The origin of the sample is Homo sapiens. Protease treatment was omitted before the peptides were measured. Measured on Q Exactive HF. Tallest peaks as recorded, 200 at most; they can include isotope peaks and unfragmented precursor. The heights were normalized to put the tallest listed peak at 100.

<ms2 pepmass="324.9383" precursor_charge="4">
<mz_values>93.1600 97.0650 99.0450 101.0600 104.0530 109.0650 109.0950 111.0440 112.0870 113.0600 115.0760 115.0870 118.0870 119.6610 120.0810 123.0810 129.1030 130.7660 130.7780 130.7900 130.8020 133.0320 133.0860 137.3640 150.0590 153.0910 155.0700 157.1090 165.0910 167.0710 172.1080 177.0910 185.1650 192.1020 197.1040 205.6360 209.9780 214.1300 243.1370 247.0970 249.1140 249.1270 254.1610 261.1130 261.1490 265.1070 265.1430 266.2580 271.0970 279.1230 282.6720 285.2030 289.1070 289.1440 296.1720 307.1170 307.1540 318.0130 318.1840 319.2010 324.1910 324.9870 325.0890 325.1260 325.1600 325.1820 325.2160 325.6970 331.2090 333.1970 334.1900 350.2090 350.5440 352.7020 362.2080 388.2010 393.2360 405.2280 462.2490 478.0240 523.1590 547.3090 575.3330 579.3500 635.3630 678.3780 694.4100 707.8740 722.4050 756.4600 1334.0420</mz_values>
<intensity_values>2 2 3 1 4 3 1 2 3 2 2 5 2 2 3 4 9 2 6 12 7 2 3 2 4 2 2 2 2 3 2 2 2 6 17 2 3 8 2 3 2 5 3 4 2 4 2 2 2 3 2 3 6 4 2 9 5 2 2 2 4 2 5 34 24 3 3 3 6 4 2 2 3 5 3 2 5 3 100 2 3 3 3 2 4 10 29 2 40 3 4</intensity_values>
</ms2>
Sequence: RPRPGTGLGRVM
Estimated probability: 0.99
Other candidates: nothing close
Formula: C54H97N21O14S
Intensity explained: 43%
Species: Homo sapiens
Measured neutral mass: 1295.724 Da
Peak labels: y4 at 462.2490, b7 at 722.4050, a7 at 694.4100, internal-GR at 214.1300, y2 at 249.1270, b7-H2O^2 at 352.7020, b3-NH3 at 393.2360, y1 at 150.0590, b6^2 at 333.1970, Imm-M at 104.0530, y5 at 575.3330, b2 at 254.1610, Imm-R-NH3 at 112.0870, y3 at 405.2280, b5-NH3 at 547.3090, b5^2 at 282.6720, b10^3 at 350.2090, y3-NH3 at 388.2010, b3^2 at 205.6360